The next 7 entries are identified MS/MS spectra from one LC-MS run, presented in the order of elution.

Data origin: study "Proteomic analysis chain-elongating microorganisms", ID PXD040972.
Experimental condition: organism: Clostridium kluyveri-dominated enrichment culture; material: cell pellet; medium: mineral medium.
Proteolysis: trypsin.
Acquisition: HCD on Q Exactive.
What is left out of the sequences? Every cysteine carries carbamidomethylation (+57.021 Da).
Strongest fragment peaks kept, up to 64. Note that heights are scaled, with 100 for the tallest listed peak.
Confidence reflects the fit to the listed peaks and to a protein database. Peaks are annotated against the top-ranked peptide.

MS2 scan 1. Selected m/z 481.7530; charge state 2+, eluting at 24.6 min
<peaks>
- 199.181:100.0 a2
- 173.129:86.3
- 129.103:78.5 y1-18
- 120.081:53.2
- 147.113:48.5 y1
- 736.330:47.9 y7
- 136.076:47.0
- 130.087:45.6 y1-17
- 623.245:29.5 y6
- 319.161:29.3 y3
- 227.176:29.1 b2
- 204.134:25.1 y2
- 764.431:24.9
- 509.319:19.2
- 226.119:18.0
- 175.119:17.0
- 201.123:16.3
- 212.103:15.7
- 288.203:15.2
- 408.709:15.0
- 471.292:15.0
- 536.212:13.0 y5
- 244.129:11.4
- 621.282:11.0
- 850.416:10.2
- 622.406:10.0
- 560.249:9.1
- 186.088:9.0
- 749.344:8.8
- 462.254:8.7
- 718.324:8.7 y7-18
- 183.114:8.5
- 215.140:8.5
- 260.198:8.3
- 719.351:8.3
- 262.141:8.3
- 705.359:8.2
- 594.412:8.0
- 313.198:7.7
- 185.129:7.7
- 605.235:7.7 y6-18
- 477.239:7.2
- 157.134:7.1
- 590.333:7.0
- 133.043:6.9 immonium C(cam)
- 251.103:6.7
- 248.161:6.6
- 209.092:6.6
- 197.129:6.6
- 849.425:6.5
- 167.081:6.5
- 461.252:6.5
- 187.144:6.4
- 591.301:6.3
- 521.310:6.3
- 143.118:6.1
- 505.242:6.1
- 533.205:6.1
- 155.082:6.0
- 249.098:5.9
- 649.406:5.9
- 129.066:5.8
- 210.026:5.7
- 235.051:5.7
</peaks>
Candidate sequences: {"IILSGCN(deam)GK": "99%"}
Matched intensity: 43%
Bond coverage: 6 of 8
Neutral mass: 961.491 Da

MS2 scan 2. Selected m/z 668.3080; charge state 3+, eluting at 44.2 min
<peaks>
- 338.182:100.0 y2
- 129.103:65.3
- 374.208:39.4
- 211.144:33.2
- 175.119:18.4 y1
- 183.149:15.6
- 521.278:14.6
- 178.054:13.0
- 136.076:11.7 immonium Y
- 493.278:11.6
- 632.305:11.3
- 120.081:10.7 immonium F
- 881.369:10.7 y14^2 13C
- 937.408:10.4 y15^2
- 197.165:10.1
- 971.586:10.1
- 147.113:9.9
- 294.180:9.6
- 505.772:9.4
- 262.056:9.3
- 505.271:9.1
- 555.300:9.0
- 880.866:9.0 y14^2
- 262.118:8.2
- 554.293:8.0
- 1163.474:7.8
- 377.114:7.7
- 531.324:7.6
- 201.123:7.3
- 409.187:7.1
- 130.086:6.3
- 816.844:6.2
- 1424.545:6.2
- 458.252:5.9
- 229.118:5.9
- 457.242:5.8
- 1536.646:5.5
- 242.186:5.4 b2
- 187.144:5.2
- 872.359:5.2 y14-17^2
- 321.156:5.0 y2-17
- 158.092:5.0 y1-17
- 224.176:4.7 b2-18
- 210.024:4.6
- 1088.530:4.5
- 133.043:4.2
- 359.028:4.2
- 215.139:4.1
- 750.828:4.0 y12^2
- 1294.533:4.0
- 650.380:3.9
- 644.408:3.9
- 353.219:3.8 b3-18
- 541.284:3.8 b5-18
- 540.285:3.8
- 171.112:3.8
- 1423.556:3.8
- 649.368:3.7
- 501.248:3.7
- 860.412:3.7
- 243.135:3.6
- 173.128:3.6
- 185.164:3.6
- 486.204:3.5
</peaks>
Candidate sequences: {"KLEMGNNNESFREDYR selected as M+1": "90%"}
Matched intensity: 32%
Bond coverage: 5 of 15
Neutral mass: 2001.902 Da (M+1 peak)

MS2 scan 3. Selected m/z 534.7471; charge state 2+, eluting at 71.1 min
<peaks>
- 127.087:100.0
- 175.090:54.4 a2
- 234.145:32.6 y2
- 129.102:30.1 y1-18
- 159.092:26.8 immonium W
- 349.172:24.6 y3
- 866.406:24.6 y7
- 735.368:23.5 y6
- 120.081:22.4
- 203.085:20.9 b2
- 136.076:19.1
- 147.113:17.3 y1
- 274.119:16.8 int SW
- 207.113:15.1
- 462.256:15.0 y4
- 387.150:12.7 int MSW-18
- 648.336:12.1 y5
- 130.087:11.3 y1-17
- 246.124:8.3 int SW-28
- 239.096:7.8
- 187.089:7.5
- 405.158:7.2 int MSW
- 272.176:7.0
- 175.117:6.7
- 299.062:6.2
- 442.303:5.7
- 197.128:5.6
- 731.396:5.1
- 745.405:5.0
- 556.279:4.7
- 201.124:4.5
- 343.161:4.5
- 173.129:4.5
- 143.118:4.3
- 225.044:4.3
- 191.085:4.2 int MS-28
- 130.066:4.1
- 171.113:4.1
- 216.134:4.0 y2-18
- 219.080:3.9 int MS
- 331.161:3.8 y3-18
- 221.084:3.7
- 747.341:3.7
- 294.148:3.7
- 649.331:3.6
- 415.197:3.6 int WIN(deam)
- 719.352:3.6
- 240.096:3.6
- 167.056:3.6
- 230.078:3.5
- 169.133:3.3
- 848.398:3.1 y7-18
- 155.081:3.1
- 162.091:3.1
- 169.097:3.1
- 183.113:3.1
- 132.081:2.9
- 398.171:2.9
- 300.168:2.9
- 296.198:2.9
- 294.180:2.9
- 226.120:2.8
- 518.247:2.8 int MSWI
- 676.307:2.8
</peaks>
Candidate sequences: {"AMMSWIN(deam)SK": "99%"}
Matched intensity: 54%
Bond coverage: 7 of 8
Neutral mass: 1067.480 Da

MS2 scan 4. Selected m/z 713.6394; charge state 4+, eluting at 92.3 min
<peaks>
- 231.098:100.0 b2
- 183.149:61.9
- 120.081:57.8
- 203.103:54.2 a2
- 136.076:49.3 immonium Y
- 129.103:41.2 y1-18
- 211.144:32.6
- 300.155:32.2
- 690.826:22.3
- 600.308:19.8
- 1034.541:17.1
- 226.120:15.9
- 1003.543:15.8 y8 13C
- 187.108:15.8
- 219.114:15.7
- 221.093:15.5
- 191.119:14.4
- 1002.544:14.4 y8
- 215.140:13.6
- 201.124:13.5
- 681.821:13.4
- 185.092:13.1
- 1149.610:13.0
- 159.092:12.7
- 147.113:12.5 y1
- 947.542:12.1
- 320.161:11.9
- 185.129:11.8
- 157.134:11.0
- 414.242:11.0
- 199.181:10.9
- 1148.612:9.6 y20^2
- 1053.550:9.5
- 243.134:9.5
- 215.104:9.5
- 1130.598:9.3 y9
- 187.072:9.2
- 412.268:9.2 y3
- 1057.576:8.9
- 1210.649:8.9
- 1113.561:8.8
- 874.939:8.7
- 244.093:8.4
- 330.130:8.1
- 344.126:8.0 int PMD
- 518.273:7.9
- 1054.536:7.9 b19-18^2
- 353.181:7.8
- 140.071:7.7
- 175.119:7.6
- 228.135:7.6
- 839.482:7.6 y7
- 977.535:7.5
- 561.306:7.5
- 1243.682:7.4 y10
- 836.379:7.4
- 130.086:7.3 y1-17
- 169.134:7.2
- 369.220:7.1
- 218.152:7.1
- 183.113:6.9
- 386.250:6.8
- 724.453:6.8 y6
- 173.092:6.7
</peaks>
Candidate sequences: {"TEIPIPMDKPQVGSILQYDVNVHKK selected as M+2": "90%"}
Matched intensity: 35%
Bond coverage: 9 of 24
Neutral mass: 2850.528 Da (M+2 peak)

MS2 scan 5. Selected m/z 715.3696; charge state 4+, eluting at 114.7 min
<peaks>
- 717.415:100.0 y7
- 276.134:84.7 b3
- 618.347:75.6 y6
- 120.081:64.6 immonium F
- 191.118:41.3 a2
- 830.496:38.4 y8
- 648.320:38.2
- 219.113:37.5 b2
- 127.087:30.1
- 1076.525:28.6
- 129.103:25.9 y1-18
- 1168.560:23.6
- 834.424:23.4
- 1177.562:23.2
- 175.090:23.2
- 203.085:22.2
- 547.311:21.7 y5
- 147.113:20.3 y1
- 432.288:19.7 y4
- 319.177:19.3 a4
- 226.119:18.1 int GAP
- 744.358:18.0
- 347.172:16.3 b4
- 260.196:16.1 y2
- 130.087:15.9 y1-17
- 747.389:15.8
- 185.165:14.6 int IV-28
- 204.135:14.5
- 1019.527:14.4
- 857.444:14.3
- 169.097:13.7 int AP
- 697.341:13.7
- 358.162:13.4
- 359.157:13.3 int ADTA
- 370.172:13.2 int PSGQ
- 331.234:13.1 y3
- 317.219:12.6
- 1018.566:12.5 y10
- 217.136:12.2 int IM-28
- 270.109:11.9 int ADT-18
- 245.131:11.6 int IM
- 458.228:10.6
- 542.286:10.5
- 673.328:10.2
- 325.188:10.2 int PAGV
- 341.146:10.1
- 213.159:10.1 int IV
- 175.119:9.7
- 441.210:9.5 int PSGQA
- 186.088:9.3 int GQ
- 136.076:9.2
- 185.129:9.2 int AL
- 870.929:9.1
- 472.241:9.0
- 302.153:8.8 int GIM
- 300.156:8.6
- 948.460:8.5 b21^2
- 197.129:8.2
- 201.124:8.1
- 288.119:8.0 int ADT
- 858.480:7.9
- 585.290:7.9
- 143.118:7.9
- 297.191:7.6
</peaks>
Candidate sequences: {"AFGAPSGQAFGIMHAAPAGVGMIVADTALK selected as M+2": "90%"}
Matched intensity: 63%
Bond coverage: 13 of 29
Neutral mass: 2857.449 Da (M+2 peak)

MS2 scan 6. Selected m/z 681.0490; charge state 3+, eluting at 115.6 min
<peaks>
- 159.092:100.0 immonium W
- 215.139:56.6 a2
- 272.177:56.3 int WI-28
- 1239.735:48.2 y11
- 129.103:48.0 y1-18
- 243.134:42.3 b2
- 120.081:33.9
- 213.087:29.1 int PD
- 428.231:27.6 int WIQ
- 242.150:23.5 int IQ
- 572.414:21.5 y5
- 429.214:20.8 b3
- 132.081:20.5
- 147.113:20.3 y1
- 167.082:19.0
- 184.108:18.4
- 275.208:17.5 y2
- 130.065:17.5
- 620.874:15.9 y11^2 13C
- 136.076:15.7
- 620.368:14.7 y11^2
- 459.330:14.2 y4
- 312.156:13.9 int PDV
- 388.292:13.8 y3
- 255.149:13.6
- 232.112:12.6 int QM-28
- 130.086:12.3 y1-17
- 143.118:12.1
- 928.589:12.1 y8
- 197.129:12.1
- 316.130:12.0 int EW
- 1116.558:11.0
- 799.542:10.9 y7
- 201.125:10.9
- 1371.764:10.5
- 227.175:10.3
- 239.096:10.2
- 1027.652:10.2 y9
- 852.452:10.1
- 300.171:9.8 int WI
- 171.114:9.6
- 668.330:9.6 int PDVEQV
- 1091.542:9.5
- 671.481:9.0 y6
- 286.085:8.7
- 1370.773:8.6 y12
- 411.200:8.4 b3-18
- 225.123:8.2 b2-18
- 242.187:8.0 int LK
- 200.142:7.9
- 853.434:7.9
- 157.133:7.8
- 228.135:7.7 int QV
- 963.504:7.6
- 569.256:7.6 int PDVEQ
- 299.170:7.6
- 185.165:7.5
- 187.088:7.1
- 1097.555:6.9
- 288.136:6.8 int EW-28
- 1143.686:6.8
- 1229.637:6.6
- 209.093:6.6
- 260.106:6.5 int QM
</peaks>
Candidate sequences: {"IEWIQMPDVEQVLALKK selected as M+1": "99%"}
Matched intensity: 69%
Bond coverage: 13 of 16
Neutral mass: 2040.125 Da (M+1 peak)

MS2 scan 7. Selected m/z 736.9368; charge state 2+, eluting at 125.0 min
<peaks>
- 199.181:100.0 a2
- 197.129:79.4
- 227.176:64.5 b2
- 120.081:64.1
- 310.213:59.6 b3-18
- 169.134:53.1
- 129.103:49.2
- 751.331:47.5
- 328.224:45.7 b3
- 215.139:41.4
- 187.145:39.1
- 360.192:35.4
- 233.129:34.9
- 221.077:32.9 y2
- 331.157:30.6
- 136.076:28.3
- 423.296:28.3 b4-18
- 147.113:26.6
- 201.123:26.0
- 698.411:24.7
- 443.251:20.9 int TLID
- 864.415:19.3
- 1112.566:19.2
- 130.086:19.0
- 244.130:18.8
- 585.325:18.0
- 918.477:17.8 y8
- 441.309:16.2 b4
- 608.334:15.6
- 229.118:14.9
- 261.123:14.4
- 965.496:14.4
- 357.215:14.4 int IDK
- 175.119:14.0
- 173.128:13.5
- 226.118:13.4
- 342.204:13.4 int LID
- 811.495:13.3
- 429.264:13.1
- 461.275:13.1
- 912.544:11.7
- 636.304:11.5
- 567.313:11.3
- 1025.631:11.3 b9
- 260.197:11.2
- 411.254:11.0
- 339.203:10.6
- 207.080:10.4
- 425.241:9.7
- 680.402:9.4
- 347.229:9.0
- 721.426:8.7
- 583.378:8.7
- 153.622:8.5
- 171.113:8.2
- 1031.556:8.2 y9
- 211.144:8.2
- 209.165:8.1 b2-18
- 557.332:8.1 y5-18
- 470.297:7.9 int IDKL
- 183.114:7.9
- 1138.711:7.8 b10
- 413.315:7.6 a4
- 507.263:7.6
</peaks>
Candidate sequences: {"IITLIDIDKLLSD selected as M+1": "99%"}
Matched intensity: 33%
Bond coverage: 7 of 12
Neutral mass: 1471.859 Da (M+1 peak)